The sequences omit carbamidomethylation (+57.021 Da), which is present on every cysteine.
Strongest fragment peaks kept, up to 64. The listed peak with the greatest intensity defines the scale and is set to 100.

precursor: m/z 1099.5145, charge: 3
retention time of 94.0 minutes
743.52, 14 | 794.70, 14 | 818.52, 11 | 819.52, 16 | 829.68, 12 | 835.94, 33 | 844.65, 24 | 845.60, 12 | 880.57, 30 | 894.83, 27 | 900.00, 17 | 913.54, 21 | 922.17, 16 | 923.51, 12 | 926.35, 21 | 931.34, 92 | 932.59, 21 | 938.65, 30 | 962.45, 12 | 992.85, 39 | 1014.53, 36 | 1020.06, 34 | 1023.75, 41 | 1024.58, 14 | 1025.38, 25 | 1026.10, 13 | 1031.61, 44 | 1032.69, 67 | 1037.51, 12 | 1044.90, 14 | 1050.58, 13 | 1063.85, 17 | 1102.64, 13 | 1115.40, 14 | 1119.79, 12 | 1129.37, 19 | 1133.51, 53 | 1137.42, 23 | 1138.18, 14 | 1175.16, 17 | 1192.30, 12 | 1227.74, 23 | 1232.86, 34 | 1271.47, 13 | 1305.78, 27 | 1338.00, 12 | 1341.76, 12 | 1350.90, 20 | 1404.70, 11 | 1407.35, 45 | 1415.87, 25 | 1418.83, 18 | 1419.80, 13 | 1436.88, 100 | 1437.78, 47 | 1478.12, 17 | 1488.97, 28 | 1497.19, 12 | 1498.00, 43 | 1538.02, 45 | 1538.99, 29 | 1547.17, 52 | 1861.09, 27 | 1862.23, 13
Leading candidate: AAAEPSESTSTPTNASSVATPSGTAPTSASLYVGE
Assignment confidence: 90%
Other contenders: none close
PTMs: none
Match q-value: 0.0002
Observed mass: 3295.522 Da
Order not shown by the fragments: A1-S8, S10-T11, P12-A15, S16-A19, P21-A25, P26-V33, G34-E35
Assignments: 1023.75 = y(10), 1436.88 = y(15), 1538.02 = y(16), 743.52 = b(8), 844.65 = b(9), 1032.69 = b(11), 1415.87 = b(15), 880.57 = b(19)^2+, 1861.09 = b(20), 931.34 = b(20)^2+, 1547.17 = b(33)^2+, 913.54 = b(10)-H2O, 922.17 = b(20)-H2O^2+, 1227.74 = b(27)-H2O^2+, 1271.47 = b(28)-H2O^2+, 845.60 = b(9) isotope, 1024.58 = y(10) isotope, 1437.78 = y(15) isotope, 1538.99 = y(16) isotope, 1862.23 = b(20) isotope

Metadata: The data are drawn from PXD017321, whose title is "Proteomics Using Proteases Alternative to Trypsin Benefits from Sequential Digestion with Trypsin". In terms of species, the sample is from Schizosaccharomyces pombe OY26. The study compares proteases alternative to trypsin (elastase, AspN, GluC, chymotrypsin, proteinase K), alone or in sequential digestion with trypsin, for protein identification and sequence coverage in fission yeast whole cell lysates. The runs deposited here are replicate digests of one lysate with AspN or GluC. Sample details: strain: oy26; material: whole cell lysate; extract: in-gel digest with GluC. Protease: Glu-C. Fragment spectra were generated by CID and measured on LTQ Orbitrap Elite. Fragment m/z values are accurate only to about 0.5.